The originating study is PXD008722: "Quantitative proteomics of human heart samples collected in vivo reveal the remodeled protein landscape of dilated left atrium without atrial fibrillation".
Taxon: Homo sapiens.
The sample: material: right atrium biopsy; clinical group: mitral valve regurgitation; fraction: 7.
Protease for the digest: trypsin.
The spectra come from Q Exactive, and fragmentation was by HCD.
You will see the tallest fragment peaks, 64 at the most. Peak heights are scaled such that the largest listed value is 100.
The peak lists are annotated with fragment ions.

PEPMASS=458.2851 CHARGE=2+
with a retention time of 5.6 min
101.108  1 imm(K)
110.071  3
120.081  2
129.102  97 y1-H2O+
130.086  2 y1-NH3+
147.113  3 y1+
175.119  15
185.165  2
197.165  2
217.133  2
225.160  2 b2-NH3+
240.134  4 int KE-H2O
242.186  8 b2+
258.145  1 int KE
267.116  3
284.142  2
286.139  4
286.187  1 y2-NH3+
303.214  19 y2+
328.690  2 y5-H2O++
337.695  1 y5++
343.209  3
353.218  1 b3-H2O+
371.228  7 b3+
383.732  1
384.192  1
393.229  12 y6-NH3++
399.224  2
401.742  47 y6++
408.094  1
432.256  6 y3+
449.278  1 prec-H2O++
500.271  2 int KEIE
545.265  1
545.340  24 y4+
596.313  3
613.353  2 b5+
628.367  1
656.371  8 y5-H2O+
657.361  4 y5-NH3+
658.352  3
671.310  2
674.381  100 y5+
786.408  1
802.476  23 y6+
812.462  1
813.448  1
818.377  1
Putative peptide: LKEIERK
Posterior probability: 75%
Close rivals: IKELEKR (10%)